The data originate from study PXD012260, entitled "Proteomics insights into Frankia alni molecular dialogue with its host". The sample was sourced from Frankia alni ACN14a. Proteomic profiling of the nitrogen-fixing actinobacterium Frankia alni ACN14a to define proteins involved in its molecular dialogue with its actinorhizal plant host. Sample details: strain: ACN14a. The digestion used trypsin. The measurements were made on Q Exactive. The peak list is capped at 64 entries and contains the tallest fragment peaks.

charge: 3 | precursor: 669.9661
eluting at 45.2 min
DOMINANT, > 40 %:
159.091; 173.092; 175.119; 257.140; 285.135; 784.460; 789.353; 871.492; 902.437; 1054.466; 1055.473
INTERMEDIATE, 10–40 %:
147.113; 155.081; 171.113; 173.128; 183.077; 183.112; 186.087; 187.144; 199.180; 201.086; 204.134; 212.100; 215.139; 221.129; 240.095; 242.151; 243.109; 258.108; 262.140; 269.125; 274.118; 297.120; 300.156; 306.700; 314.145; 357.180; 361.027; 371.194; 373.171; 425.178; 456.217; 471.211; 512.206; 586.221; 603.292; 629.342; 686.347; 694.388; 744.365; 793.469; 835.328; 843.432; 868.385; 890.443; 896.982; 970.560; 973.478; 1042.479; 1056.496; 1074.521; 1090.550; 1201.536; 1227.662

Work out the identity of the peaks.
147.113 → y1
159.091 → immonium W
173.092 → a2
183.077 → b2-H2O
186.087 → AGG internal
201.086 → b2
204.134 → y2
240.095 → b3-H2O
243.109 → GGQ internal
258.108 → b3
297.120 → b4-H2O
300.156 → IGE internal
314.145 → AGGQ internal
425.178 → b5-H2O
456.217 → y4
512.206 → b6-H2O
603.292 → y5
789.353 → y7
902.437 → y8
973.478 → y9
1074.521 → y10
1201.536 → b12-H2O

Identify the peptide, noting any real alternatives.
EAGGQSWAM(ox)TAIGEFHDGK
Confidence: 99%
Further peaks fit a co-eluting peptide: IGAEVSPGDVLVGK, 2+, precursor 670.87. Ions: b2 171.113, b3 242.151, b4 371.194, y8 784.460, y9 871.492, y10 970.560, y13 1227.662